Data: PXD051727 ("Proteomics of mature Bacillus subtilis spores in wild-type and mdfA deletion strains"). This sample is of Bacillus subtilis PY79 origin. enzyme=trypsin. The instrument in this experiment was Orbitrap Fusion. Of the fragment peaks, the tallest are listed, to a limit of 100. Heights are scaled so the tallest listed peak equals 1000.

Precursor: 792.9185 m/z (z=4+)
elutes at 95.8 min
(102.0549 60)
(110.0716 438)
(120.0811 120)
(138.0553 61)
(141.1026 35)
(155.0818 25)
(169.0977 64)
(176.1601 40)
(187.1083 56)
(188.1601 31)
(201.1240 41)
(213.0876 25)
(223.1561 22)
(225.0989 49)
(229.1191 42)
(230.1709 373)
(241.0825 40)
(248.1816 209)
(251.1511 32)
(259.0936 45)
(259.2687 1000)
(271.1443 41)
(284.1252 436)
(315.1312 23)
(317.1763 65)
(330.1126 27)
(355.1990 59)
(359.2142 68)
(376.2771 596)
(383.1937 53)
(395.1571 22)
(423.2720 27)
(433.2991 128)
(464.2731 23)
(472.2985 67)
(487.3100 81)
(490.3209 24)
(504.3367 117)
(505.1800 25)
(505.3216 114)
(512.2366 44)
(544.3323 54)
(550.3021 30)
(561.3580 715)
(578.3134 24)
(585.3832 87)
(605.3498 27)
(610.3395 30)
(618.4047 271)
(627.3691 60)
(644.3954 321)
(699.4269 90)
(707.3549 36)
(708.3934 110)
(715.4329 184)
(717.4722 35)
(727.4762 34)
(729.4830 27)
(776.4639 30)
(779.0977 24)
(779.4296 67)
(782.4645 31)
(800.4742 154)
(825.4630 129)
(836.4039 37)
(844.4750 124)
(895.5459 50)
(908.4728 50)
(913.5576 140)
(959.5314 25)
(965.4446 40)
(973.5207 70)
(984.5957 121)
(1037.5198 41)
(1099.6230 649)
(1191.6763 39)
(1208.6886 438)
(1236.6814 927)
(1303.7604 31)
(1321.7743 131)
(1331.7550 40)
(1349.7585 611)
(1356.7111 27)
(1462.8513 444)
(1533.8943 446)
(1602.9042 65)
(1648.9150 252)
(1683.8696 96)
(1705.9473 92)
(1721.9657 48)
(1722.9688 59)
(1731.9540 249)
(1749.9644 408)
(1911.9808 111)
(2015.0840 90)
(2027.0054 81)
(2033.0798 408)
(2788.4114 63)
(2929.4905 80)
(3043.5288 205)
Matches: {"(+229.16)-ELLNTLADHLLAN(+0.98)TPADVEEAM(+15.99)GQK(+229.16)": "98%"}
Modified residues: a TMT 6/10/11-plex tag on the N-terminus, deamidation on N13, oxidation on M22 and a TMT 6/10/11-plex tag on K25 | Elemental formula: C131[13C]8H228N32[15N]2O47S | Theoretical neutral mass: 3167.6426 Da | Error: +0.7 ppm | Explained intensity: 72% | Bond coverage: 23 of 24 | Protein match: Elongation factor Ts (tsf, P80700) | Position in protein: 90-114 | Neutral mass: 3167.645 Da
Ions assigned:
ion	m/z
b9+	1236.6814
y3+	561.3580
b8+	1099.6230
b10+	1349.7585
y1+	376.2771
b12+	1533.8943
b11+	1462.8513
a9+	1208.6886
Imm-H	110.0716
int. PAD	284.1252
b17+	2033.0798
b14+	1749.9644
cleaved tag	230.1709
y4-CH4SO+	644.3954
b13+	1648.9150
b14-H2O+	1731.9540
y5-CH4SO+	715.4329
b5+	800.4742
b6+	913.5576
a10+	1321.7743
y6-CH4SO+	844.4750
b7+	984.5957
y2+	504.3367
y4+	708.3934
b17-H2O+	2015.0840
b4+	699.4269
b3+	585.3832
y2-NH3+	487.3100
y7-CH4SO+	973.5207
b1+	359.2142
y5+	779.4296
b2+	472.2985
int. PA	169.0977
Imm-E	102.0549
a14+ isotope	1722.9688
y3-NH3+	544.3323
int. PADV	383.1937
b6-H2O+	895.5459
y6+	908.4728
a14+	1721.9657
int. EE	259.0936
int. PADVE	512.2366
int. VE	229.1191
int. VE-CO	201.1240
y7+	1037.5198
int. EE-H2O	241.0825
b10-H2O+	1331.7550
int. PA-CO	141.1026
int. HL	251.1511
b5-H2O+	782.4645
b16++	959.5314
int. HL-CO	223.1561